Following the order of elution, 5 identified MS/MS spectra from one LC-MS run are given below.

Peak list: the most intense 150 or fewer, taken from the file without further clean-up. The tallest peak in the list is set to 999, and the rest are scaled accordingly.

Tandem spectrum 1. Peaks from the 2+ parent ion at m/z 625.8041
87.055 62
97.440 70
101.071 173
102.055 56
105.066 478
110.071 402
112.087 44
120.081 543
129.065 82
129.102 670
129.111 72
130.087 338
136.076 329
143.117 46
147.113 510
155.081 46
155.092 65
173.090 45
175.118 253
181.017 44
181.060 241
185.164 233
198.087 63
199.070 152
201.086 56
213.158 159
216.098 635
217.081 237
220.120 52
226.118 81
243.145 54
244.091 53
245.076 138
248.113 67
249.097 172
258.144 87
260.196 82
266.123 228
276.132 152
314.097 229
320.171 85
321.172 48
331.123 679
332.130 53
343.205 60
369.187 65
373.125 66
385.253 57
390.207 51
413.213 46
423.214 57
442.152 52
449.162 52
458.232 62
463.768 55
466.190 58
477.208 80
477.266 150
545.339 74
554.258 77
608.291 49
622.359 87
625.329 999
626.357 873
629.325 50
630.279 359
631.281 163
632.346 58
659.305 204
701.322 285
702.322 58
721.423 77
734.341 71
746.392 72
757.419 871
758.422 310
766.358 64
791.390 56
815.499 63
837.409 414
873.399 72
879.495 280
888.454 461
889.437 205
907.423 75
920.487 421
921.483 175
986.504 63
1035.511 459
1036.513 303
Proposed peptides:
  SQDYPDRLEK (0.98)
Modifications: none
Share of listed intensity explained: 39%
Cleavages seen: 5 of 9
Stretches of unproven order: S1-Q2, P5-D6, R7-E9
Fragment assignments: 101.071 -> Imm-Q, 102.055 -> Imm-E, 112.087 -> Imm-R-NH3, 129.102 -> y1-H2O, 130.087 -> y1-NH3, 136.076 -> Imm-Y, 147.113 -> y1, 198.087 -> b2-H2O, 199.070 -> b2-NH3, 216.098 -> b2, 258.144 -> y2-H2O, 314.097 -> b3-NH3, 331.123 -> b3, 332.130 -> b3 13C, 369.187 -> PDR internal, 545.339 -> y4, 757.419 -> y6, 758.422 -> y6 13C, 920.487 -> y7, 921.483 -> y7 13C, 1035.511 -> y8, 1036.513 -> y8 13C

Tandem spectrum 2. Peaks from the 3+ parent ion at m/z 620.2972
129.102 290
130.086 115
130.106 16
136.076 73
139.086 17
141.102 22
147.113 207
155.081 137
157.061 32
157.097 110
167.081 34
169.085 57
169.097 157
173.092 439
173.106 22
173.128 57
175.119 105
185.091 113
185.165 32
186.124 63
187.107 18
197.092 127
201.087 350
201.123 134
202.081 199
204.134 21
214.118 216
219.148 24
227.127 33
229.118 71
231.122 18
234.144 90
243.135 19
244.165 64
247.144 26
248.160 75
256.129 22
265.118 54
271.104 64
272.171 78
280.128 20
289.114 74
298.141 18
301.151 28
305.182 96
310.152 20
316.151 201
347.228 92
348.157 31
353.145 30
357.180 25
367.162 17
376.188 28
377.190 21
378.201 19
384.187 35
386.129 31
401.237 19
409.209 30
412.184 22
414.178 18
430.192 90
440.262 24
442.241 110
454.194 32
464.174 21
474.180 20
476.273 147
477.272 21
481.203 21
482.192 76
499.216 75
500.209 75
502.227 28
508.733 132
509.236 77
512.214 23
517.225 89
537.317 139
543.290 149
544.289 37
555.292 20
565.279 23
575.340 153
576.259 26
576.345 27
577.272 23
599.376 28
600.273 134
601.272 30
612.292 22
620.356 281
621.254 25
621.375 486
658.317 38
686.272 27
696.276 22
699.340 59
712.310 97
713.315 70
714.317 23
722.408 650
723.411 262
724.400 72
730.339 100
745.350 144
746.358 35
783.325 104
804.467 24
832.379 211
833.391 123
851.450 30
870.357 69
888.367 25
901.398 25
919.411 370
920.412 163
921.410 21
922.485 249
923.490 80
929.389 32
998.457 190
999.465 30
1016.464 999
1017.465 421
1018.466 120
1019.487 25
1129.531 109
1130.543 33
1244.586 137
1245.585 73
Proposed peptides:
  VNSNSLDLPSSSDTHASK (0.99)
Modifications: none
Share of listed intensity explained: 43%
Cleavages seen: 15 of 17
Stretches of unproven order: V1-N2, N4-S5
Fragment assignments: 129.102 -> y1-H2O, 130.086 -> y1-NH3, 130.106 -> y1-H2O 13C, 147.113 -> y1, 186.124 -> a2, 197.092 -> b2-NH3, 214.118 -> b2, 234.144 -> y2, 271.104 -> SNS-H2O internal, 289.114 -> SNS internal, 298.141 -> SLD-H2O internal, 301.151 -> b3, 305.182 -> y3, 310.152 -> THA internal, 316.151 -> SLD internal, 430.192 -> NSLD internal, 442.241 -> y4, 474.180 -> PSSSD internal, 502.227 -> b5, 508.733 -> y10++, 509.236 -> y10++ 13C, 543.290 -> y5, 544.289 -> y5 13C, 565.279 -> y11++, 658.317 -> y6, 730.339 -> b7, 745.350 -> y7, 746.358 -> y7 13C, 832.379 -> y8, 901.398 -> y9-H2O, 919.411 -> y9, 920.412 -> y9 13C, 921.410 -> y9 13C2, 998.457 -> y10-H2O, 999.465 -> y10-H2O 13C, 1016.464 -> y10, 1017.465 -> y10 13C, 1018.466 -> y10 13C2, 1244.586 -> y12, 1245.585 -> y12 13C

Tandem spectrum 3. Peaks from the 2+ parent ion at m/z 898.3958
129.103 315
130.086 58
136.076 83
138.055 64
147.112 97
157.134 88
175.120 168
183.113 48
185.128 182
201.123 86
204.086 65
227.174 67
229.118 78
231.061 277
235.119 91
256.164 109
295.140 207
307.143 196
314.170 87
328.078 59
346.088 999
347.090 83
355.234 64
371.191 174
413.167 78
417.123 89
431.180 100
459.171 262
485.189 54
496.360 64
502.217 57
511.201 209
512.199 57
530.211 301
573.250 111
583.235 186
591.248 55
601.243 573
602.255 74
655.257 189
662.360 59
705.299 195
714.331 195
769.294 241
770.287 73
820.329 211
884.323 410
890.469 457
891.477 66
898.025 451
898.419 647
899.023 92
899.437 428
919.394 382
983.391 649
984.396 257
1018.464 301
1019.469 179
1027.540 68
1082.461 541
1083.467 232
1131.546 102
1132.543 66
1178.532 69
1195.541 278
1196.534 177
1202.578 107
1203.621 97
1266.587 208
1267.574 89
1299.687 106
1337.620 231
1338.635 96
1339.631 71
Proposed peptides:
  DDDIAALVVDNGSGM[Oxidation]C[Carbamidomethyl]K (0.99)
Modifications: oxidation on M15 and carbamidomethylation on C16
Share of listed intensity explained: 73%
Cleavages seen: 13 of 16
Stretches of unproven order: G12-S13, G14-M15
Fragment assignments: 129.103 -> y1-H2O, 130.086 -> y1-NH3, 147.112 -> y1, 157.134 -> IA-CO internal, 185.128 -> IA internal, 201.123 -> DI-CO internal, 229.118 -> DI internal, 231.061 -> b2, 256.164 -> IAA internal, 307.143 -> y2, 314.170 -> VVD internal, 328.078 -> b3-H2O, 346.088 -> b3, 347.090 -> b3 13C, 355.234 -> AALV internal, 371.191 -> DIAA internal, 431.180 -> a4, 459.171 -> b4, 502.217 -> a5, 511.201 -> y4, 512.199 -> y4 13C, 530.211 -> b5, 573.250 -> a6, 583.235 -> b6-H2O, 601.243 -> b6, 655.257 -> y6, 705.299 -> y7-CH4SO, 714.331 -> b7, 769.294 -> y7, 820.329 -> y8-CH4SO, 884.323 -> y8, 919.394 -> y9-CH4SO, 983.391 -> y9, 984.396 -> y9 13C, 1018.464 -> y10-CH4SO, 1019.469 -> y10-CH4SO 13C, 1082.461 -> y10, 1083.467 -> y10 13C, 1131.546 -> y11-CH4SO, 1132.543 -> y11-CH4SO 13C, 1195.541 -> y11, 1196.534 -> y11 13C, 1202.578 -> y12-CH4SO, 1266.587 -> y12, 1267.574 -> b13-H2O, 1337.620 -> y13, 1338.635 -> y13 13C, 1339.631 -> y13 13C2

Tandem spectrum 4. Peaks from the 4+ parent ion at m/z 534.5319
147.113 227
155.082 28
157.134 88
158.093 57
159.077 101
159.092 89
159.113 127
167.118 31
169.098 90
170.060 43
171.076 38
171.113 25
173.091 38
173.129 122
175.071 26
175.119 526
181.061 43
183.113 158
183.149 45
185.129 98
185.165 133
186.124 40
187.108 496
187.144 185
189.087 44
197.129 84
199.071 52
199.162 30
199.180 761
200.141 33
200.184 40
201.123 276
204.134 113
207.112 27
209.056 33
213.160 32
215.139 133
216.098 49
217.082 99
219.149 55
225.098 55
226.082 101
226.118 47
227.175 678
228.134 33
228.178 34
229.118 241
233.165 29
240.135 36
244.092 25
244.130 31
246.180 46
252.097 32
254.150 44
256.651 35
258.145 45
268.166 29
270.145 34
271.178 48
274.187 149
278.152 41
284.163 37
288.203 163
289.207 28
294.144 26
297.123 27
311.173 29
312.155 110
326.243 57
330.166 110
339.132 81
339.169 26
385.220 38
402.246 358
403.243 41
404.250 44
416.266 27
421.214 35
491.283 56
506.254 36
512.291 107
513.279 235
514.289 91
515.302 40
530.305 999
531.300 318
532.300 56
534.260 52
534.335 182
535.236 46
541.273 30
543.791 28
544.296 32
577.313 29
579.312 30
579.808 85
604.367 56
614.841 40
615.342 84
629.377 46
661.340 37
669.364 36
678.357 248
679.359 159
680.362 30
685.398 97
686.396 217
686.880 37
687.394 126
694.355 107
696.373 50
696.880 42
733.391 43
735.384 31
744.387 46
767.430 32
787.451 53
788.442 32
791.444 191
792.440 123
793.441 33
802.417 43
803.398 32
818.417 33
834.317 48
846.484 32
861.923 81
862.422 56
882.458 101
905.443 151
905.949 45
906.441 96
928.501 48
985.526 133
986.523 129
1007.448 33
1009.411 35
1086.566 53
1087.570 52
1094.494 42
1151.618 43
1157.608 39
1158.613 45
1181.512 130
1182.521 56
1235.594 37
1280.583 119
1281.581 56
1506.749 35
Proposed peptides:
  LLVSSEDYGRDLTGVQNLR (0.99)
Modifications: none
Share of listed intensity explained: 55%
Cleavages seen: 14 of 18
Stretches of unproven order: E6-D7, G9-D11
Fragment assignments: 158.093 -> y1-NH3, 159.077 -> TG internal, 159.113 -> VS-CO internal, 169.098 -> VS-H2O internal, 175.071 -> SS internal, 175.119 -> y1, 185.165 -> LV-CO internal, 187.108 -> VS internal, 187.144 -> LT-CO internal, 189.087 -> SE-CO internal, 197.129 -> LT-H2O internal, 199.071 -> SE-H2O internal, 199.180 -> a2, 200.141 -> VQ-CO internal, 200.184 -> a2 13C, 201.123 -> DL-CO internal, 213.160 -> LV internal, 215.139 -> LT internal, 217.082 -> SE internal, 227.175 -> b2, 228.134 -> VQ internal, 228.178 -> b2 13C, 229.118 -> DL internal, 240.135 -> TGV-H2O internal, 258.145 -> TGV internal, 271.178 -> y2-NH3, 288.203 -> y2, 289.207 -> y2 13C, 312.155 -> DLT-H2O internal, 326.243 -> b3, 330.166 -> DLT internal, 385.220 -> y3-NH3, 402.246 -> y3, 512.291 -> y4-H2O, 513.279 -> y4-NH3, 530.305 -> y4, 614.841 -> y11++, 629.377 -> y5, 669.364 -> y6-NH3, 686.396 -> y6, 687.394 -> y6 13C, 696.373 -> y12++, 696.880 -> y12++ 13C, 744.387 -> b7, 787.451 -> y7, 818.417 -> y14++, 861.923 -> y15++, 862.422 -> y15++ 13C, 905.443 -> y16++, 905.949 -> y16++ 13C, 1235.594 -> b11, 1506.749 -> b14

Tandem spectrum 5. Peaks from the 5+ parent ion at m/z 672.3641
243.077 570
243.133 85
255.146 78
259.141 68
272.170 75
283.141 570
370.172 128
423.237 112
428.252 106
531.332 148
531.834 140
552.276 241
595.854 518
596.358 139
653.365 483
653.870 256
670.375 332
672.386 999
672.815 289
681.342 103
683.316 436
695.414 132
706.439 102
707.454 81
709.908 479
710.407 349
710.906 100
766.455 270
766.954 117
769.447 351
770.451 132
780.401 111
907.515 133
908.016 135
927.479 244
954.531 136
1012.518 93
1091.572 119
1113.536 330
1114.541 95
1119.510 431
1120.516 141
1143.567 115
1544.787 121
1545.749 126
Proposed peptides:
  KIGELEVGQM[Oxidation]ENISPGQIIDEPIRPVNIPR (0.90)
Modifications: oxidation on M10
Share of listed intensity explained: 53%
Cleavages seen: 12 of 29
Stretches of unproven order: K1-E4, L5-E6, G8-Q9, M10-S14, P15-Q17, P22-R24, P25-I28, P29-R30
Fragment assignments: 243.133 -> EL internal, 255.146 -> y2-NH3, 272.170 -> y2, 283.141 -> PGQ internal, 370.172 -> SPGQ internal, 428.252 -> b4, 531.332 -> y9++, 531.834 -> y9++ 13C, 595.854 -> y10++, 596.358 -> y10++ 13C, 653.365 -> y11++, 653.870 -> y11++ 13C, 670.375 -> b6, 695.414 -> y6, 709.908 -> y12++, 710.407 -> y12++ 13C, 710.906 -> y12++ 13C2, 766.455 -> y13++, 766.954 -> y13++ 13C, 769.447 -> b7, 770.451 -> b7 13C, 907.515 -> y16++, 908.016 -> y16++ 13C, 954.531 -> b9, 1544.787 -> b14

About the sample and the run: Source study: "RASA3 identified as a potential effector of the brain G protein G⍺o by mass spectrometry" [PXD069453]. Sample: Mus musculus. The sample: material: whole brain lysate immunoprecipitate; treatment: control IgG IP; extract: gel plug in-gel tryptic digest. The digestion used trypsin. The mass spectrometer was Q Exactive Plus.